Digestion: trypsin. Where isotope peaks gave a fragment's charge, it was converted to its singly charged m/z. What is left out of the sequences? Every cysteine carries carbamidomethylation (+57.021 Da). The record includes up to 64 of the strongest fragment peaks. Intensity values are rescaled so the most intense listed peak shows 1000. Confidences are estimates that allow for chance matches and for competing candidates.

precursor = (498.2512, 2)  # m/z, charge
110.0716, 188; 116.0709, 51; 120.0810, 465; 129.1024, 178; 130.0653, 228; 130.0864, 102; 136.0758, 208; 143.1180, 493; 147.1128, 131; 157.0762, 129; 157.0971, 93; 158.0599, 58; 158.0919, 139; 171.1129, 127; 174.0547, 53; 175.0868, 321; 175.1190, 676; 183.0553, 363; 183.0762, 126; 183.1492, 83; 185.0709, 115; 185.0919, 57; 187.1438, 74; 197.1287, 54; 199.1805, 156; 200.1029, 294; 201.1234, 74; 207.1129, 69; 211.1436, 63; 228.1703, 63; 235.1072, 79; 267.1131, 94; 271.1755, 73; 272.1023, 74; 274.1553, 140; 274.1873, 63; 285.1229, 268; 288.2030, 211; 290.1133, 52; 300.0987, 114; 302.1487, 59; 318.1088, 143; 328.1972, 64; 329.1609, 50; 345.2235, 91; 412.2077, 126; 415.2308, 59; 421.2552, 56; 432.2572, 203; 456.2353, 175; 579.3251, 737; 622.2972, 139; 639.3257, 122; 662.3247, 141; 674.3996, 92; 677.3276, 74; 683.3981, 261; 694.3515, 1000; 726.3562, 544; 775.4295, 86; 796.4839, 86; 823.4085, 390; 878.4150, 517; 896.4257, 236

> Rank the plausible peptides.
{"VW[Oxidation]DFSGLR": "90%"}

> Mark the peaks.
120.08 = imm(F), 143.12 = GL-CO internal, 158.09 = y1-NH3, 171.11 = GL internal, 175.12 = y1, 207.11 = FS-CO internal, 235.11 = FS internal, 271.18 = y2-NH3, 274.16 = a2, 288.20 = y2, 290.11 = W[Oxidation]D-CO internal, 302.15 = b2, 318.11 = W[Oxidation]D internal, 328.20 = y3-NH3, 345.22 = y3, 415.23 = y4-NH3, 432.26 = y4, 579.33 = y5, 677.33 = y6-NH3, 694.35 = y6, 878.42 = y7-H2O, 896.43 = y7

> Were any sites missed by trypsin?
No site was missed.